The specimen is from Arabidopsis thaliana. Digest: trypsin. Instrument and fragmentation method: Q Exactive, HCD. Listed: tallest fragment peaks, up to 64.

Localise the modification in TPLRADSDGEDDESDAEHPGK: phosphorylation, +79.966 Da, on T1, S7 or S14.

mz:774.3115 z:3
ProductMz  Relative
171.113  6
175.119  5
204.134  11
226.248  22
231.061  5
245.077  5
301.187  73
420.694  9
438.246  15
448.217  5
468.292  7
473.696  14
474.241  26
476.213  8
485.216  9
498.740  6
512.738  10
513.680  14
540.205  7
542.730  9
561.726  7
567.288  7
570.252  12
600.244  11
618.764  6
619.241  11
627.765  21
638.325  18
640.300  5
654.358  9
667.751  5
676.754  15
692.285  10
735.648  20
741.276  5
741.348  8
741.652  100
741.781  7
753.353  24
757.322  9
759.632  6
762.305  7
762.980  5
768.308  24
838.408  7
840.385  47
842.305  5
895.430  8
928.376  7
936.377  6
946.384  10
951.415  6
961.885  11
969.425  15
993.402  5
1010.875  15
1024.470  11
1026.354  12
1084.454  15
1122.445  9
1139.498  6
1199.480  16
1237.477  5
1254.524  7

It sits on S7: TPLRADS(ph)DGEDDESDAEHPGK. Evidence: b4 at 468.292 and b6 at 654.358. Fits S7. Does not fit T1. The site that agrees with y8 at 840.385, y10 at 1084.454 and y11 at 1199.480 is S7 and not S14.

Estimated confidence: 0.95
Labelled peaks: 204.13 -> y2 | 301.19 -> y3 | 438.25 -> y4 | 567.29 -> y5 | 638.33 -> y6 | 753.35 -> y7 | 840.39 -> y8 | 420.69 -> y8(2+) | 969.43 -> y9 | 485.22 -> y9(2+) | 1084.45 -> y10 | 542.73 -> y10(2+) | 1199.48 -> y11 | 600.24 -> y11(2+) | 468.29 -> b4 | 654.36 -> b6 | 936.38 -> b8 | 993.40 -> b9 | 1122.45 -> b10 | 561.73 -> b10(2+) | 1237.48 -> b11 | 619.24 -> b11(2+) | 676.75 -> b12(2+) | 741.28 -> b13(2+) | 842.31 -> b15(2+) | 1010.88 -> b18(2+) | 951.42 -> y9-18 | 476.21 -> y9-18(2+) | 741.78 -> y14-18(2+) | 838.41 -> b8-98 | 895.43 -> b9-98 | 448.22 -> b9-98(2+) | 1024.47 -> b10-98 | 512.74 -> b10-98(2+) | 1139.50 -> b11-98 | 570.25 -> b11-98(2+) | 1254.52 -> b12-98 | 627.77 -> b12-98(2+) | 667.75 -> b12-18(2+) | 692.29 -> b13-98(2+) | 961.89 -> b18-98(2+) | 171.11 -> a2 | 741.65 -> p-98(3+) | 768.31 -> p-18(3+) | 231.06 -> int DD | 245.08 -> int ED